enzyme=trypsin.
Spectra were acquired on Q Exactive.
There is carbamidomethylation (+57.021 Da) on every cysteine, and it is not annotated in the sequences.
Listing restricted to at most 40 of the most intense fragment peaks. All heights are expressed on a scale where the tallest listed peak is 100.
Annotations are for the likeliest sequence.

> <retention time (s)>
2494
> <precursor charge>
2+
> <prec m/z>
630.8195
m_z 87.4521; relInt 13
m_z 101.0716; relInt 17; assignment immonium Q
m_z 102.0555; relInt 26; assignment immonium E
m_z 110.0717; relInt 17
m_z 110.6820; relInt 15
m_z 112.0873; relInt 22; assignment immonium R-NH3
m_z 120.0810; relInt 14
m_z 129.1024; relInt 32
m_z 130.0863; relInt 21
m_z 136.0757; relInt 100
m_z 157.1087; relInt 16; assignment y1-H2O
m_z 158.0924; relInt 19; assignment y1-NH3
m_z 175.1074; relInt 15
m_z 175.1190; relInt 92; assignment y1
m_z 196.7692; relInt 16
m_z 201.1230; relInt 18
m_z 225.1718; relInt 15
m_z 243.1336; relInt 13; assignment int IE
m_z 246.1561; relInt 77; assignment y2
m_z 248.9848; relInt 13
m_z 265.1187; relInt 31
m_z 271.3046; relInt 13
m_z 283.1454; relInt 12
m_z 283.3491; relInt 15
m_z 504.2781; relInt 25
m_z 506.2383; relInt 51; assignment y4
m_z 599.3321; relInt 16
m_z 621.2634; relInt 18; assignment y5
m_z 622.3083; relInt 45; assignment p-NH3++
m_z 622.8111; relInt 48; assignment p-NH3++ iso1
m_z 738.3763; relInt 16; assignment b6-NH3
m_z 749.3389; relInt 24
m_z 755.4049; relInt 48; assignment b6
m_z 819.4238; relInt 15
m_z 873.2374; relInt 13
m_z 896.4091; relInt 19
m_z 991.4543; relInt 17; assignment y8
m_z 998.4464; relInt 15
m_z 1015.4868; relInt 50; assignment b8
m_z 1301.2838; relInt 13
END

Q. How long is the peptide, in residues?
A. Residues: 10.

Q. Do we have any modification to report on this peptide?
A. Nope.

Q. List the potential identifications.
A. RLQIEDMEAR, confident

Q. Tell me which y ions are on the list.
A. y1, y2, y4, y5 and y8.

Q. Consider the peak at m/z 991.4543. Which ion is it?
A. m/z 991.4543: y8, the last 8 residues (QIEDMEAR), charge 1+.

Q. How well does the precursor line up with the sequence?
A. The expected m/z is 630.8219, making the error -3.8 ppm.

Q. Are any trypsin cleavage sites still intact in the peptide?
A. Yes; the enzyme missed 1, after R1.